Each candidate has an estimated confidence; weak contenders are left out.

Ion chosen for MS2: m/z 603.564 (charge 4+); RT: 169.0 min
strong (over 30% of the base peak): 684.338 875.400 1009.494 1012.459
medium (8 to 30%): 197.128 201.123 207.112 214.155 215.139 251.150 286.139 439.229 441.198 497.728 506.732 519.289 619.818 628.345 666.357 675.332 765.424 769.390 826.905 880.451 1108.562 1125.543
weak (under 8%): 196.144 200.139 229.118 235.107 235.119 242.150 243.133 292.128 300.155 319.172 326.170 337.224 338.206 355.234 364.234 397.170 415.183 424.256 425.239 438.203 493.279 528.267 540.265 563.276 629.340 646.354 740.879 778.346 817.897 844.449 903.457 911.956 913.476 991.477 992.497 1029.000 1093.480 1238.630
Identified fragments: y3+ +TYR 439.229; y6+ +SHD 778.346; y7+ +P 875.400; y7++ 438.203; y8+ +H 1012.459; y8++ 506.732; y9+ +I 1125.543; y9++ 563.276; y10+ +I 1238.630; y10++ 619.818; y11++ +E 684.338; y12++ +L 740.879; y13++ +G 769.390; y14++ +D 826.905; y16++ +GL 911.956; y18++ +SF 1029.000; b2+ +QL 242.150; b3+ +I 355.234; b6+ +SFG 646.354; y8-H2O++ 497.728; y11-H2O++ 675.332; y14-H2O++ 817.897; b3-H2O+ 337.224; b3-NH3+ 338.206; b4-H2O+ 424.256; b4-NH3+ 425.239; b6-H2O+ 628.345; b9-H2O+ 913.476; a2+ 214.155; int IS 201.123; int SF-CO 207.112; int LE-CO 215.139; int LD 229.118; int SF 235.107; int HP 235.119; int LE 243.133; int IH 251.150; int GLD 286.139; int SFG 292.128; int GLE 300.155; int IIH 364.234; int DGLE 415.183; int EIIH 493.279
Ranking:
1) QLISFGLDGLEIIHPSHDTYR 0.99
Modifications: none | Molecular formula: C109H167N29O33 | Calculated monoisotopic mass: 2410.2281 Da | Matched intensity: 68% | Precursor neutral mass: 2410.227 Da | Order not fixed by the main ion series: Q1-L2, S4-F5, S16-D18, T19-R21

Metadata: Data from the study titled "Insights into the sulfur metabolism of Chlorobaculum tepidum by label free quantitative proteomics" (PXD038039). Biological source: Chlorobaculum tepidum TLS. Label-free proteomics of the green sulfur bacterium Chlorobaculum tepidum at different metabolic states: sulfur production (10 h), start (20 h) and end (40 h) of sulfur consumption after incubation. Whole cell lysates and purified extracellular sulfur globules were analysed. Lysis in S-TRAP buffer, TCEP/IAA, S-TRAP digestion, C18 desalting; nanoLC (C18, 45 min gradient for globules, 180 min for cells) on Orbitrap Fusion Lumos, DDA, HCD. Sample conditions: material: whole cell lysate; time: 20 hours post incubation. Digest: trypsin. MS/MS fragmentation: HCD.